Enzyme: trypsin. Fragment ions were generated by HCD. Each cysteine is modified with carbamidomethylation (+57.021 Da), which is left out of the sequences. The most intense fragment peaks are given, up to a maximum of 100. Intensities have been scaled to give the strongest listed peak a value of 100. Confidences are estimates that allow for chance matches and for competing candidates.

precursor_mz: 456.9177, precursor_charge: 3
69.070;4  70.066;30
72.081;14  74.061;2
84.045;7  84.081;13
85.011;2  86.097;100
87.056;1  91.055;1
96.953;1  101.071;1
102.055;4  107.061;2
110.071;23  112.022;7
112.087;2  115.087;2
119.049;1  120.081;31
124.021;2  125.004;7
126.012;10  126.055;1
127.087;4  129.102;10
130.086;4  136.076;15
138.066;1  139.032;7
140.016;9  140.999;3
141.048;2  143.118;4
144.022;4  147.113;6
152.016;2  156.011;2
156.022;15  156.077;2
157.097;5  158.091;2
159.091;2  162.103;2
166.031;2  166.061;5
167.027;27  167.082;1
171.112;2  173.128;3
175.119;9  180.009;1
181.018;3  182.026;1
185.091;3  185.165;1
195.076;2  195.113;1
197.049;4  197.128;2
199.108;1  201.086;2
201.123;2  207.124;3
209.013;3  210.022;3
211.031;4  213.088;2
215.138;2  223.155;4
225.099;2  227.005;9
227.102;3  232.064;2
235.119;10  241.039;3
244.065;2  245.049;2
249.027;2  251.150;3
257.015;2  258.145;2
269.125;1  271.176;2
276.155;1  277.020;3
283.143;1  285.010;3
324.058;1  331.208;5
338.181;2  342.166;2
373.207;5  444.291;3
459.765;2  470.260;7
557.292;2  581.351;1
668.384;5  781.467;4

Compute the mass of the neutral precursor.
1367.731 Da [(m/z − 1.00728) × 3].

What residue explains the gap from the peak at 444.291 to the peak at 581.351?
The spacing of 137.060 matches histidine (H), whose residue mass is 137.059.

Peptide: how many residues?
12 residues.

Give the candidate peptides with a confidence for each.
1. [-17.0265]-QELPHLSHLGVR	99%

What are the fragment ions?
175.119 (y1); 331.208 (y3); 444.291 (y4); 581.351 (y5); 668.384 (y6); 781.467 (y7); 459.765 (y8^2); 158.091 (y1-17); 84.045 (a1); 213.088 (a2); 338.181 (internal-HLS); 70.066 (imm P); 72.081 (imm V); 86.097 (imm L/I); 101.071 (imm Q); 102.055 (imm E); 110.071 (imm H); 112.087 (imm R-17)

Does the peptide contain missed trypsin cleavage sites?
None.

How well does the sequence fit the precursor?
Referenced to the computed m/z of 456.9176, the error is +0.2 ppm.